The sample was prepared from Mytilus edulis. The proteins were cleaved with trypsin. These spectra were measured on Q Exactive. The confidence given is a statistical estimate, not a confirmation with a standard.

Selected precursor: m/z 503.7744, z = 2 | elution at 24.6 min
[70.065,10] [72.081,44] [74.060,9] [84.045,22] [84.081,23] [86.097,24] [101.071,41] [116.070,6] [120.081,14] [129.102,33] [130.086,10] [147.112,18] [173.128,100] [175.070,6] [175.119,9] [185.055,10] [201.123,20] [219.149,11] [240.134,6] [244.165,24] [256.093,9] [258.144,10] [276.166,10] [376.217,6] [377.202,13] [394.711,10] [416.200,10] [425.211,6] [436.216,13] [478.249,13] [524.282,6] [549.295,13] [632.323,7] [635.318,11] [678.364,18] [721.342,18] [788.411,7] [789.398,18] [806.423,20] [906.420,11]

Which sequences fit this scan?
TVQSLTTEK, very strong, 99%

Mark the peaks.
imm. V 72.081 | a1 74.060 | imm. E-18 84.045 | imm. K-17 84.081 | imm. L/I 86.097 | imm. Q 101.071 | y1-18 129.102 | y1-17 130.086 | y1 147.112 | a2 173.128 | b2 201.123 | y2-18 258.144 | y3 377.202 | y7-18(2+) 394.711 | y4 478.249 | y6 678.364 | y7-18 788.411 | y7-17 789.398 | y7 806.423

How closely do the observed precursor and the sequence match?
Theory gives m/z 503.7744; the error is then 0.0 ppm.